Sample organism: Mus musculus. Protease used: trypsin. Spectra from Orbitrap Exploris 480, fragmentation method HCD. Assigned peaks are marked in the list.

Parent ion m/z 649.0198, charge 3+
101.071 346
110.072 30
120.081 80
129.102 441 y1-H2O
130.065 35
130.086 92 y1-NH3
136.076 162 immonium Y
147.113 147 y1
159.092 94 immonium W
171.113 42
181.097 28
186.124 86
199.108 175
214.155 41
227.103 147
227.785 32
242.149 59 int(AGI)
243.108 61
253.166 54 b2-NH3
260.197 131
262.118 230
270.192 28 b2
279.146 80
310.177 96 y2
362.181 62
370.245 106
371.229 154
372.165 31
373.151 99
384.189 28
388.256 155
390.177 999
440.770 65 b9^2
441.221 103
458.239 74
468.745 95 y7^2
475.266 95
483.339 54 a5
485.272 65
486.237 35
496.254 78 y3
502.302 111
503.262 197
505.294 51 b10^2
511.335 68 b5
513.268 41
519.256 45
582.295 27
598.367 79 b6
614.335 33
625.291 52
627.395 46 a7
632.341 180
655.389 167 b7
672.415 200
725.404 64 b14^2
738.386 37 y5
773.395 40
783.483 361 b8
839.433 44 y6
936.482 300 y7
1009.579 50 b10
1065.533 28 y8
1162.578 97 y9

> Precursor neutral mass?
Subtract 1.00728 from the m/z and multiply the result by 3: 1944.038 Da.

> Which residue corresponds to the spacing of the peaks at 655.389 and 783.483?
A residue mass of 128.095, that of lysine (K), matches the observed gap of 128.094.

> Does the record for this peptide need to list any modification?
Nope.

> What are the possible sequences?
LRAGISGKPEPTIEWYK
Posterior probability: 90%

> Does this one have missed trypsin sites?
missed=1; after R2.

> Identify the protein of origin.
Titin (Ttn, A2ASS6), residues 28681 to 28697.

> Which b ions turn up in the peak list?
b2, b5, b6, b7, b8, b9, b10 and b14.

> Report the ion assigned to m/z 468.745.
m/z: 468.745 | Ion: y7^2 | Description: the last 7 residues (PTIEWYK), charge 2+